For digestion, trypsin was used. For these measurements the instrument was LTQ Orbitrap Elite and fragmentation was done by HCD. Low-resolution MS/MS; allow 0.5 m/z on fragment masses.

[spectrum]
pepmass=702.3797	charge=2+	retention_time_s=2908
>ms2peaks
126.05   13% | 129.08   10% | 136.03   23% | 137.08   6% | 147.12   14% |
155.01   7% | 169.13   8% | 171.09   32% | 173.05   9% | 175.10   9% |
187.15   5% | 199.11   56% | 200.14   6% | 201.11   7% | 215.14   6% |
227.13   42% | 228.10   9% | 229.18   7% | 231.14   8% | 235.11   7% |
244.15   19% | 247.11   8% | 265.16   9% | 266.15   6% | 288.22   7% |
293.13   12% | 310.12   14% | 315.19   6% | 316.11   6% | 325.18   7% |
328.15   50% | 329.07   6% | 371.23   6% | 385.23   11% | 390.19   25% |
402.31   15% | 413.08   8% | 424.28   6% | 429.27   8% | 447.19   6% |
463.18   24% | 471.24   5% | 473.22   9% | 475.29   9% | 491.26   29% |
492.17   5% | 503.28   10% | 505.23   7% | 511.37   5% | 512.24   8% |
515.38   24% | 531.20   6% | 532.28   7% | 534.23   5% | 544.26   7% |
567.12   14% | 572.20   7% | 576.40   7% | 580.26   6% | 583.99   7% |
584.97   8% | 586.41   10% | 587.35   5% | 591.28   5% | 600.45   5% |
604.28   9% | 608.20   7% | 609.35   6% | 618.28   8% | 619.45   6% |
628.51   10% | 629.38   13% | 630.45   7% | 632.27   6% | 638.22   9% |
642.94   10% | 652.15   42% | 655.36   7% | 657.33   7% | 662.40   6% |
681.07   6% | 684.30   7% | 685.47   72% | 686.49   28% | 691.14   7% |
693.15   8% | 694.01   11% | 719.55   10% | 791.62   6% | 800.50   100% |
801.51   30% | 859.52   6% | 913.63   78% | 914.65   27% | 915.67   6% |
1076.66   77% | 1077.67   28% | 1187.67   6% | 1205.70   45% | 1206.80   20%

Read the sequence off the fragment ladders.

With m/z 702.3797 and charge 2+, the precursor has a neutral mass of 1402.745 Da.

y ladder as read from the C-terminus, with water plus a proton (19.018) as the base:
y1 175.10: +156.08 = R
y2 288.22: +113.12 = L/I
y3 402.31: +114.09 = N
y4 515.38: +113.07 = L/I
y5 628.51: +113.13 = L/I
y6 685.47: +56.96 = G
y7 800.50: +115.03 = D
y8 913.63: +113.13 = L/I
y9 1076.66: +163.03 = Y
y10 1205.70: +129.04 = E
Beyond the last y ion, up to the whole peptide (MH+): 198.05 = perhaps P + T, or V + V (order unknown)

b-ion ladder, read starting at the N-terminus, from a single proton (1.007):
b2 199.11: +198.10 = perhaps P + T, or V + V (order unknown)
b3 328.15: +129.04 = E
b4 491.26: +163.11 = Y
b5 604.28: +113.02 = L/I

That gives [gap 198.10]EYLDGLLNLR; these steps do not settle the rest. Each L may be isoleucine.

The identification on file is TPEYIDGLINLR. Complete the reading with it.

198.10 = TP (calculated 198.100)
The peptide's calculated mass is 1402.746 Da.

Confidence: 99%
Ions assigned: imm(Y) at 136.03, a2 at 171.09, y1 at 175.10, b2 at 199.11, y2 at 288.22, b3-H2O at 310.12, b3 at 328.15, y3-NH3 at 385.23, y3 at 402.31, a4 at 463.18, b4-H2O at 473.22, b4 at 491.26, b4 isotope at 492.17, y4 at 515.38, a5 at 576.40, b5-H2O at 586.41, b5 at 604.28, y5 at 628.51, y11-H2O++ at 642.94, y11++ at 652.15, y6 at 685.47, y6 isotope at 686.49, y7 at 800.50, y7 isotope at 801.51, y8 at 913.63, y8 isotope at 914.65, y9 at 1076.66, y9 isotope at 1077.67, y10-H2O at 1187.67, y10 at 1205.70, y10 isotope at 1206.80